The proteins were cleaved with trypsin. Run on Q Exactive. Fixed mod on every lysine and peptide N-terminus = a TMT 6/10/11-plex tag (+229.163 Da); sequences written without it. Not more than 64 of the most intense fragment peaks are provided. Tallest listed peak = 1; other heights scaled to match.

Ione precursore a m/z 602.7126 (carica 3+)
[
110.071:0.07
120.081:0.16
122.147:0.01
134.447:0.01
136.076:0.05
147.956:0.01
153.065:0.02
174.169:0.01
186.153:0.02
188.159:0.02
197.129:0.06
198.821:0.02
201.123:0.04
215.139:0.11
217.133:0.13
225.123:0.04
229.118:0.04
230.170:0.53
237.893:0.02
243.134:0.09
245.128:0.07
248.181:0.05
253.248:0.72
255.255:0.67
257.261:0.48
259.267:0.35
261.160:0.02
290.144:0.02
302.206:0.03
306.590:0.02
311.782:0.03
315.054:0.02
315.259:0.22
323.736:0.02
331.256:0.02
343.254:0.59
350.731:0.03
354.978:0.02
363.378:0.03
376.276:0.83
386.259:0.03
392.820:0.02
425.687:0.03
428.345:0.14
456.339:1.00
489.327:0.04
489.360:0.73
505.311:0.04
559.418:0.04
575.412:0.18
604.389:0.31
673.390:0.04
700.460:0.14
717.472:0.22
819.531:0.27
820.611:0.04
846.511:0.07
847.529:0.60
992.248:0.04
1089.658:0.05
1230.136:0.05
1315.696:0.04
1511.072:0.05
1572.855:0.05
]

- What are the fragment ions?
  376.276 y1 +K; 489.360 y2 +I; 604.389 y3 +D; 717.472 y4 +L; 846.511 y5 +E; 343.254 b1 +L; 456.339 b2 +I; 700.460 b4 +FP; 847.529 b5 +F; 1089.658 b7 +LE; 315.259 a1; 428.345 a2; 575.412 a3; 819.531 a5; 201.123 int LD-CO; 215.139 int LE-CO; 217.133 int FP-CO; 225.123 int LE-H2O; 229.118 int LD; 243.134 int LE; 245.128 int FP; 261.160 int IF; 120.081 Imm-F; 230.170 cleaved tag

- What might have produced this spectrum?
  LIFPFLELDIK
Confidence: 99%

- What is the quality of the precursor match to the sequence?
  Against the calculated m/z of 602.7109, the error is +2.8 ppm.